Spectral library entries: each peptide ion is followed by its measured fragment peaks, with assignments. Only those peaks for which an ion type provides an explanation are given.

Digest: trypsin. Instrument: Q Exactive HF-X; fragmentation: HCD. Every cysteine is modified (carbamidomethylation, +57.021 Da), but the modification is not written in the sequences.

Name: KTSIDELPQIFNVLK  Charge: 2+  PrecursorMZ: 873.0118
120.083;18 = imm. F, 129.104;91 = y1-H2O+, 130.088;12 = y1-NH3+, 147.115;25 = y1+, 212.143;10 = b2-H2O+, 226.124;10 = int. PQ, 230.153;18 = b2+, 242.154;33 = int. QI, 260.201;35 = y2+, 262.123;9 = int. FN
299.175;52 = b3-H2O+, 339.210;10 = int. LPQ, 358.166;11 = int. IDE, 359.271;9 = y3+, 412.260;26 = b4-H2O+, 430.271;12 = b4+, 473.316;19 = y4+, 545.302;23 = b5+, 600.325;11 = int. PQIFN, 620.387;22 = y5+
674.351;15 = b6+, 693.880;9 = b12++, 699.392;15 = int. PQIFNV, 743.416;12 = b13++, 759.437;12 = a7+, 769.422;14 = b7-H2O+, 787.431;52 = b7+, 864.004;10 = prec-H2O++, 864.500;22 = prec-NH3++, 958.586;100 = y8+
1012.547;15 = b9+, 1071.679;18 = y9+, 1125.622;13 = b10+, 1200.713;12 = y10+, 1315.736;23 = y11+, 1515.859;15 = y13+, 1516.857;16 = y13+ iso1, 1616.915;10 = y14+
Probability correct: 0.99

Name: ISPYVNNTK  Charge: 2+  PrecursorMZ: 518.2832
129.104;12 = y1-H2O+, 130.088;6 = y1-NH3+, 136.077;6 = imm. Y, 147.115;11 = y1+, 157.099;5 = int. SP-CO, 173.131;28 = a2+, 183.115;2 = b2-H2O+, 185.094;3 = int. SP, 201.126;19 = b2+, 233.131;26 = int. PY-CO
248.164;4 = y2+, 261.127;16 = int. PY, 330.147;2 = int. NNT, 348.159;2 = int. SPY, 360.196;3 = int. PYV, 362.208;3 = y3+, 369.699;2 = y6++, 409.218;2 = y7-H2O++, 409.712;2 = y7-NH3++, 418.225;100 = y7++
459.225;3 = y4-NH3+, 461.743;5 = y8++, 474.242;2 = int. PYVN, 476.252;17 = y4+, 558.297;2 = y5-NH3+, 575.322;42 = y5+, 588.287;2 = int. PYVNN, 689.336;2 = int. PYVNNT, 720.371;2 = y6-H2O+, 721.360;2 = y6-NH3+
738.388;41 = y6+, 817.427;2 = y7-H2O+, 818.418;4 = y7-NH3+, 835.442;37 = y7+, 922.473;7 = y8+
Probability correct: 0.99

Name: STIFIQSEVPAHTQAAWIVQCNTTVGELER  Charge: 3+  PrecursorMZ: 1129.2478
120.083;9 = imm. F, 159.094;30 = imm. W, 175.121;30 = y1+, 189.090;14 = b2+, 228.138;9 = int. VQ, 233.168;16 = int. IF-CO, 261.163;26 = int. IF, 272.179;10 = int. WI-CO, 284.164;88 = b3-H2O+, 300.175;11 = int. WI
302.175;59 = b3+, 304.165;17 = y2+, 389.224;14 = int. FIQ, 417.251;34 = y3+, 421.250;21 = a4+, 431.235;22 = b4-H2O+, 449.246;84 = b4+, 534.337;14 = a5+, 544.321;19 = b5-H2O+, 546.297;12 = y4+
562.332;29 = b5+, 603.318;100 = y5+, 606.308;12 = int. PAHTQA, 644.809;16 = y11-H2O++, 653.815;12 = y11++, 690.395;9 = b6+, 702.387;31 = y6+, 777.419;9 = b7+, 803.438;31 = y7+, 841.442;13 = b16++
888.458;10 = y15++, 904.485;25 = y8+, 906.469;9 = b8+, 934.485;14 = b17++, 987.529;9 = b9-H2O+, 1005.538;10 = b9+, 1018.530;39 = y9+, 1178.564;74 = y10+, 1182.595;10 = y21-NH3++, 1191.110;44 = y21++
1240.640;17 = y22++, 1289.598;19 = y11-NH3+, 1306.624;69 = y11+, 1348.680;25 = y24++, 1403.708;11 = y25-H2O++, 1404.200;30 = y25-NH3++, 1405.695;68 = y12+, 1412.713;17 = y25++, 1469.255;14 = y26++, 1518.782;23 = y13+
1681.876;10 = b16+
Probability correct: 0.99

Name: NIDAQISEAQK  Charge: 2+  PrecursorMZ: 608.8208
101.073;3 = imm. Q, 129.104;14 = y1-H2O+, 130.088;4 = y1-NH3+, 147.115;7 = y1+, 159.079;2 = int. DA-CO, 183.115;11 = int. IS-H2O, 187.074;2 = int. DA, 200.107;3 = int. AQ, 200.142;100 = a2+, 201.126;2 = int. IS
211.110;3 = b2-NH3+, 228.137;26 = b2+, 257.164;2 = y2-H2O+, 258.148;4 = y2-NH3+, 275.175;4 = y2+, 315.134;6 = int. DAQ, 326.139;3 = b3-NH3+, 343.166;10 = b3+, 346.213;10 = y3+, 414.204;3 = b4+
416.183;2 = int. SEAQ, 428.218;3 = int. IDAQ, 475.256;4 = y4+, 542.260;2 = b5+, 562.291;21 = y5+, 600.311;2 = prec-NH3++, 655.354;2 = b6+, 675.376;16 = y6+, 786.415;6 = y7-NH3+, 803.436;8 = y7+
874.474;15 = y8+, 971.483;2 = y9-H2O+, 972.479;4 = y9-NH3+, 989.503;55 = y9+
Probability correct: 0.99

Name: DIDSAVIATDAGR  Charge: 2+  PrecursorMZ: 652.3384
175.122;11 = y1+, 201.126;93 = a2+, 229.121;40 = b2+, 256.096;18 = int. DSA-H2O, 268.169;12 = int. IAT-H2O, 274.107;9 = int. DSA, 286.181;21 = int. IAT, 303.180;21 = y3+, 344.150;23 = b3+, 373.177;14 = int. DSAV
413.173;16 = b4-H2O+, 431.184;10 = b4+, 484.209;33 = b5-H2O+, 502.215;21 = b5+, 519.259;25 = y5+, 590.297;74 = y6+, 601.289;19 = b6+, 802.461;100 = y8+, 873.489;25 = y9+, 960.530;23 = y10+
1075.553;39 = y11+
Probability correct: 0.99